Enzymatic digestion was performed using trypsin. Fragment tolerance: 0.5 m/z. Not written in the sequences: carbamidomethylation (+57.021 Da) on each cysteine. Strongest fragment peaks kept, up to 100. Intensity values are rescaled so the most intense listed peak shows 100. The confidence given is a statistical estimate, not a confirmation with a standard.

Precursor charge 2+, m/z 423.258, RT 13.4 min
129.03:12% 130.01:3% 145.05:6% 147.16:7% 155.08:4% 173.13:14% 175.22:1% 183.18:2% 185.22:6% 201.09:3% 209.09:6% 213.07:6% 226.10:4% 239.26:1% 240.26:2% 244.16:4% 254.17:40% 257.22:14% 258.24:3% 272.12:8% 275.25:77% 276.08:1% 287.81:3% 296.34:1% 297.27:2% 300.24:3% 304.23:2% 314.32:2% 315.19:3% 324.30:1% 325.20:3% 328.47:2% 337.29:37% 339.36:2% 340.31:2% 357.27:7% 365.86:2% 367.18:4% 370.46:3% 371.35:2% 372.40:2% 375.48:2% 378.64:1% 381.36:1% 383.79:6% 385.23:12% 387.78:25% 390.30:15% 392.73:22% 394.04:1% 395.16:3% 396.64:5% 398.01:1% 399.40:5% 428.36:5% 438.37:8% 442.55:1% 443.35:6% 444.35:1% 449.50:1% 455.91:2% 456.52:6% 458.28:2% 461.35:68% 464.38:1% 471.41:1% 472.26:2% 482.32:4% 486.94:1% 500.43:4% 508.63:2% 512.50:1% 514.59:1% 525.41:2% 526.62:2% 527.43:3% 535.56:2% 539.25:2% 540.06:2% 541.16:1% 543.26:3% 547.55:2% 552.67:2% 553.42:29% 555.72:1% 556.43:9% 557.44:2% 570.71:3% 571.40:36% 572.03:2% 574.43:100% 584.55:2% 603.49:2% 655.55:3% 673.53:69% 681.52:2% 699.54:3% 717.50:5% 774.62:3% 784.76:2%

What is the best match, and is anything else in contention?
1. ATVLADKK 0.99

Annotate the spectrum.
147.16 is y1, 155.08 is b2-H2O, 173.13 is b2, 244.16 is a3, 254.17 is b3-H2O, 257.22 is y2-H2O, 272.12 is b3, 275.25 is y2, 337.29 is y6^2, 385.23 is b4, 387.78 is y7^2, 390.30 is y3, 428.36 is a5, 438.37 is b5-H2O, 443.35 is y4-H2O, 461.35 is y4, 553.42 is b6-H2O, 556.43 is y5-H2O, 557.44 is y5-H2O iso1, 571.40 is b6, 574.43 is y5, 655.55 is y6-H2O, 673.53 is y6, 681.52 is b7-H2O, 699.54 is b7, 774.62 is y7

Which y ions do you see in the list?
y1, y2, y3, y4, y5, y6 and y7.

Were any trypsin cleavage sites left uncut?
1 missed: after K7.

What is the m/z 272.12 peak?
At m/z 272.12 the ion is b3, which denotes the first 3 residues (ATV), charge 1+.